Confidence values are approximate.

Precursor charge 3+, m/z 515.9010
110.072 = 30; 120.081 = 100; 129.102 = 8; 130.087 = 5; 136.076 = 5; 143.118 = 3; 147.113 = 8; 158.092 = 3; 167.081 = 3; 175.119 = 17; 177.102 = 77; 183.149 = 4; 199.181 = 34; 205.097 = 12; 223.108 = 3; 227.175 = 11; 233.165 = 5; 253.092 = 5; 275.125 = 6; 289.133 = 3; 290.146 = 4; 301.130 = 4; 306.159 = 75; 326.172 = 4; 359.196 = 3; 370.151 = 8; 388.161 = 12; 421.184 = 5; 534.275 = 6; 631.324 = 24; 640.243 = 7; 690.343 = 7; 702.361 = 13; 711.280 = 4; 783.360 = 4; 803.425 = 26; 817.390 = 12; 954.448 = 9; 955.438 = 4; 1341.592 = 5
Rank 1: GFSYHHDAPLDMR
Confidence in the match: secure, 99%
Runners-up: nothing close
Mods: none
Formula: C68H96N20O20S
Precursor error: -1.2 ppm
Cleavages seen: 9 of 12
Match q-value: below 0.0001
Protein match: Ribosomal RNA small subunit methyltransferase H (rsmH, Q07876)
Position in protein: 114-126
Observed mass: 1544.681 Da
Peaks accounted for: 110.07 -> immonium H | 120.08 -> immonium F | 136.08 -> immonium Y | 158.09 -> y1-NH3 | 175.12 -> y1 | 177.10 -> a2 | 205.10 -> b2 | 253.09 -> int(HD) | 275.13 -> int(HH) | 289.13 -> y2-NH3 | 301.13 -> int(YH) | 306.16 -> y2 | 326.17 -> int(PLD) | 370.15 -> int(SYH-H2O) | 388.16 -> int(SYH) | 421.18 -> y3 | 534.28 -> y4 | 631.32 -> y5 | 702.36 -> y6 | 817.39 -> y7 | 954.45 -> y8 | 1341.59 -> y11

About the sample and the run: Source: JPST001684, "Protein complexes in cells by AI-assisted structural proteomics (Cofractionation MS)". The sample was obtained from Bacillus subtilis subsp. subtilis str. 168. Sample details: strain: 168. Peptides were produced with trypsin as the protease. Instrument used: Q Exactive.